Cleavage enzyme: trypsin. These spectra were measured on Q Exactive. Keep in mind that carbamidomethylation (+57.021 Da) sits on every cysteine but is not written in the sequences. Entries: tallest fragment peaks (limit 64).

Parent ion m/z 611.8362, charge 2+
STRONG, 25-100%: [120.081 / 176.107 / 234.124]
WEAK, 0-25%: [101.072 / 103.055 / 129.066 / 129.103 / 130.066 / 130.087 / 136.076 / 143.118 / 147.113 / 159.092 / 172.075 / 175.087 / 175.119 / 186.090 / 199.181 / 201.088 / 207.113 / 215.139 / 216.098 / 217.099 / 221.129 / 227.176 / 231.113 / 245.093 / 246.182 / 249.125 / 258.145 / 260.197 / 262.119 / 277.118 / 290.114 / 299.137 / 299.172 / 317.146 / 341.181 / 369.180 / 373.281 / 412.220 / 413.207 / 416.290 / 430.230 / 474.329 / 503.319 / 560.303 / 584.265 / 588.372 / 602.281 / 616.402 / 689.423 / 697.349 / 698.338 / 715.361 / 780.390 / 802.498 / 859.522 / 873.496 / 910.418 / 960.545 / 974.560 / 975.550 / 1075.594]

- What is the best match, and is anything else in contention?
  FTDGITNTLLK 0.99

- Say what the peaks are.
  m/z 120.081: imm(F)
m/z 221.129: a2
m/z 147.113: y1
m/z 129.103: y1-H2O
m/z 689.423: y6
m/z 249.125: b2
m/z 130.087: y1-NH3
m/z 199.181: internal LL-CO
m/z 974.560: y9
m/z 216.098: internal TN
m/z 231.113: b2-H2O
m/z 373.281: y3
m/z 859.522: y8
m/z 317.146: internal TNT
m/z 227.176: internal LL
m/z 299.137: internal TNT-H2O
m/z 260.197: y2
m/z 1075.594: y10
m/z 430.230: internal ITNT
m/z 215.139: internal IT
m/z 474.329: y4
m/z 588.372: y5
m/z 802.498: y7

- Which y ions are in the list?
  y1, y2, y3, y4, y5, y6, y7, y8, y9 and y10.

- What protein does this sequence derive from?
  ethanolamine kinase (NCU02726, Q7SGC3), residues 73 to 83.

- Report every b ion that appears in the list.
  b2.

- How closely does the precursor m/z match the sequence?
  Expected m/z 611.8375; deviation -2.2 ppm.